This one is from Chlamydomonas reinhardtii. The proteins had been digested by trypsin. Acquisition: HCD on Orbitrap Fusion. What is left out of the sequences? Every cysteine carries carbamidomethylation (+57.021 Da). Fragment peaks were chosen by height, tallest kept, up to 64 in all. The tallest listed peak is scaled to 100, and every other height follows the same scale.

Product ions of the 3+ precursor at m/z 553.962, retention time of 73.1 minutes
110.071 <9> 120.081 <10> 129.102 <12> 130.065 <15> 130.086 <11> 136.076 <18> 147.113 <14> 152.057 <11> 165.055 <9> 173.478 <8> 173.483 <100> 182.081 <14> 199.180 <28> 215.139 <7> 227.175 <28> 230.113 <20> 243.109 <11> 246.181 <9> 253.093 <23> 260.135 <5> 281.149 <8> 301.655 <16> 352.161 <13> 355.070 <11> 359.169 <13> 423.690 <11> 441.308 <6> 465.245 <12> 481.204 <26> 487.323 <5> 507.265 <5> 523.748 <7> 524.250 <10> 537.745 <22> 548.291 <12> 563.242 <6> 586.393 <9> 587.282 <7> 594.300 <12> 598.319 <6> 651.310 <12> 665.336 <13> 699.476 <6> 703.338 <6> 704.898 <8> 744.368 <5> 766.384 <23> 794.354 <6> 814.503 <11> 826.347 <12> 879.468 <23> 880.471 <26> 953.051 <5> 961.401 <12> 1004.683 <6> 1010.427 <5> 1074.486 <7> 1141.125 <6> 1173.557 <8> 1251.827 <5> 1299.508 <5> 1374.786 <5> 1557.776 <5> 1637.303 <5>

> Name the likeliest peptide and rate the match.
DHVLHDEDIVQIVK (0.99)

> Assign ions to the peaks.
- 481.204: b8^2
- 253.093: b2
- 537.745: b9^2
- 301.655: b5^2
- 147.113: y1
- 352.161: b3
- 359.169: b6^2
- 129.102: y1-H2O
- 548.291: p-NH3^3
- 651.310: b11^2
- 465.245: b4
- 961.401: b8
- 423.690: b7^2
- 814.503: y7
- 130.086: y1-NH3
- 246.181: y2
- 110.071: H immonium
- 586.393: y5
- 1173.557: b10
- 587.282: b10^2
- 1074.486: b9
- 598.319: y10^2
- 699.476: y6
- 487.323: y4
Further peaks fit a co-eluting peptide: IILTASGGAFR, 2+, precursor 553.32. Ions: b2 227.175, b4 441.308, y5 507.265, y6 594.300, y7 665.336, y8 766.384, y9 879.468